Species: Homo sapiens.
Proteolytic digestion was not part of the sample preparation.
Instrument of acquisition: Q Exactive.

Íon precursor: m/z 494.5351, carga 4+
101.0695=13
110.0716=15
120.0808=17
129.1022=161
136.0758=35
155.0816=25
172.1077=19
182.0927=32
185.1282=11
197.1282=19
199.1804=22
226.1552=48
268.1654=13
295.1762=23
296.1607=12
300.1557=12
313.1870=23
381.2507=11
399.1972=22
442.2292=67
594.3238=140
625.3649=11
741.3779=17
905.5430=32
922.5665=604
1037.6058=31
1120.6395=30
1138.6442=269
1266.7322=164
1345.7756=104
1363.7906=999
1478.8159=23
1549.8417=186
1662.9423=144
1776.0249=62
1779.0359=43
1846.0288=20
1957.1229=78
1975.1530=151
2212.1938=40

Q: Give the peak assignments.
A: y8 at 922.5665; y9 at 1037.6058; y10 at 1138.6442; y11 at 1266.7322; y12 at 1363.7906; y13 at 1478.8159; y14 at 1549.8417; y15 at 1662.9423; y16 at 1776.0249; b3 at 313.1870; y8-NH3 at 905.5430; y10-H2O at 1120.6395; y11-NH3(2+) at 625.3649; y12-H2O at 1345.7756; b2-H2O at 182.0927; b3-H2O at 295.1762; b3-NH3 at 296.1607; b6-H2O at 594.3238; a1 at 101.0695; a2 at 172.1077; int(AI) at 185.1282; int(PK) at 226.1552; int(IAD) at 300.1557; int(DPKT) at 442.2292; imm(H) at 110.0716

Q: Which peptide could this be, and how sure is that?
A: QAIIADPKTDHRLGKVGR 99%

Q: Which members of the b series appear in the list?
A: b3.

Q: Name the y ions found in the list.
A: y8, y9, y10, y11, y12, y13, y14, y15 and y16.